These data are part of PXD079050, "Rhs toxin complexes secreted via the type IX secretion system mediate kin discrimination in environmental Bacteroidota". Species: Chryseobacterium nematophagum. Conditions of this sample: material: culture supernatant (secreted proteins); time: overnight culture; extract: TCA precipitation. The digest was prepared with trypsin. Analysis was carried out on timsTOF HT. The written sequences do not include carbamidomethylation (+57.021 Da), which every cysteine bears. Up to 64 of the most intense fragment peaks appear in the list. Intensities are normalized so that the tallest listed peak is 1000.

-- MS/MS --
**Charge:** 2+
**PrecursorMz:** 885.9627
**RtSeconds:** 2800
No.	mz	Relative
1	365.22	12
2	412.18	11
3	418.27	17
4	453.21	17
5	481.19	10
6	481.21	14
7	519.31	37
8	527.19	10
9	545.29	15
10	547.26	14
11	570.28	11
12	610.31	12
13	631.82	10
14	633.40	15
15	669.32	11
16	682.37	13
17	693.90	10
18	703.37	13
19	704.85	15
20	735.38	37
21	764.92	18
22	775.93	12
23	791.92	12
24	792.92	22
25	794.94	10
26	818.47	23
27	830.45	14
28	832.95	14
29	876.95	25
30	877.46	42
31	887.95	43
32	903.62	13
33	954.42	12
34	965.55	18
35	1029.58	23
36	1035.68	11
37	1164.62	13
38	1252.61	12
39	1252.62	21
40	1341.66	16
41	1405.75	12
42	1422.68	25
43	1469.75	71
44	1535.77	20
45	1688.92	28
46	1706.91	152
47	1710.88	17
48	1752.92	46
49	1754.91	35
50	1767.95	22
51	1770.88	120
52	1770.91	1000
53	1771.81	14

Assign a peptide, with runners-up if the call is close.
TSLKDNM[Oxidation]FWLTSIAK
Chance of being right: 0.99

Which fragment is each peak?
418.27 is y(4), 519.31 is y(5), 818.47 is y(7), 965.55 is y(8), 1341.66 is y(11), 1469.75 is y(12), 735.38 is y(12)++, 791.92 is y(13)++, 545.29 is b(5), 1252.61 is b(10), 1405.75 is y(12)-CH4SO, 1422.68 is b(12)-H2O, 1535.77 is b(13)-H2O, 876.95 is precursor-H2O++, 877.46 is precursor-NH3++, 1770.91 is precursor